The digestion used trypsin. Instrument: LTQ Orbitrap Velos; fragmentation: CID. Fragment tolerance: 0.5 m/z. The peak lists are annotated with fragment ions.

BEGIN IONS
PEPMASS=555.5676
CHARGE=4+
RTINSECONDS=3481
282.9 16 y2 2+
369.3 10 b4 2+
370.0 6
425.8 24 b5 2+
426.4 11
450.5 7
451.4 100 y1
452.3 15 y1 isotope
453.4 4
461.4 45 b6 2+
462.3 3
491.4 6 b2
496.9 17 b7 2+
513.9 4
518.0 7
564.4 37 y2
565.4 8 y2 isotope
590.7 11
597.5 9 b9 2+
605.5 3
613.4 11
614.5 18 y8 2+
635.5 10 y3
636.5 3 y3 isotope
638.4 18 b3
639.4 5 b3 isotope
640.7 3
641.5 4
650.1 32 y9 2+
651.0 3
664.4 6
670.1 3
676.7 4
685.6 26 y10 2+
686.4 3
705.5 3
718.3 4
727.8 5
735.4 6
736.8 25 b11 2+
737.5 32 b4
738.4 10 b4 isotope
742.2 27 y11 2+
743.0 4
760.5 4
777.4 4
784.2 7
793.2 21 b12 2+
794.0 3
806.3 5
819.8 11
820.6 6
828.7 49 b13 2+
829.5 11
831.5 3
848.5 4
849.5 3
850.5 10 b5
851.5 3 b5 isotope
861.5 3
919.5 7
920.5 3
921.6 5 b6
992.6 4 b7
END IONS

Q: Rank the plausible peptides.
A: [iTRAQ8plex]-ADFVLAANSYDLAIK[iTRAQ8plex] - 99%

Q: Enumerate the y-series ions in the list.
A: y1, y2, y3, y8, y9, y10 and y11.

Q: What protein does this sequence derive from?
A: Peptidyl-prolyl cis-trans isomerase FKBP8 (Fkbp8, Q3B7U9, Rattus norvegicus), residues 226 to 240.